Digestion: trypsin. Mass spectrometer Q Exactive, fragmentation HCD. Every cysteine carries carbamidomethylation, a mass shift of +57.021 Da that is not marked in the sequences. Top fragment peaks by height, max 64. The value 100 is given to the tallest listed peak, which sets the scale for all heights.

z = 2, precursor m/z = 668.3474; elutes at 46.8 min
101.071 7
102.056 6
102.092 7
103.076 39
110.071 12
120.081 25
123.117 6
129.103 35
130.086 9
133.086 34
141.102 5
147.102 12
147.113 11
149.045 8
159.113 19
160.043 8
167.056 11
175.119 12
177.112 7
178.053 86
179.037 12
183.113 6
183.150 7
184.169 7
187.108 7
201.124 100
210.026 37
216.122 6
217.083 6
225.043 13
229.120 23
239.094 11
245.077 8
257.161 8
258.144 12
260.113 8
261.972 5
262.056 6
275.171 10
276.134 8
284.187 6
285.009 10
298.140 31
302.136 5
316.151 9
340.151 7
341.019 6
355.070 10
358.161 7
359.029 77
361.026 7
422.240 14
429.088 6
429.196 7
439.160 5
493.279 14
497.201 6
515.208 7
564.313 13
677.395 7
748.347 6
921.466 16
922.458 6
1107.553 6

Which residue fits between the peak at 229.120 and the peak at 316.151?
Difference 87.031, in line with serine (S) (residue mass 87.032).

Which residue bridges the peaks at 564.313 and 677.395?
Gap 113.082: leucine or isoleucine (L/I), residue mass 113.084.

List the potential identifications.
DLSVDELAAFQK [90%]

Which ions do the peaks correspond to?
m/z 101.071: imm(Q)
m/z 102.056: imm(E)
m/z 120.081: imm(F)
m/z 129.103: y1-H2O
m/z 130.086: y1-NH3
m/z 147.113: y1
m/z 201.124: a2
m/z 229.120: b2
m/z 257.161: y2-H2O
m/z 258.144: y2-NH3
m/z 275.171: y2
m/z 298.140: b3-H2O
m/z 302.136: internal SVD
m/z 316.151: b3
m/z 340.151: internal DEL-H2O
m/z 358.161: internal DEL
m/z 422.240: y3
m/z 429.196: internal DELA
m/z 493.279: y4
m/z 564.313: y5
m/z 677.395: y6
m/z 921.466: y8
m/z 1107.553: y10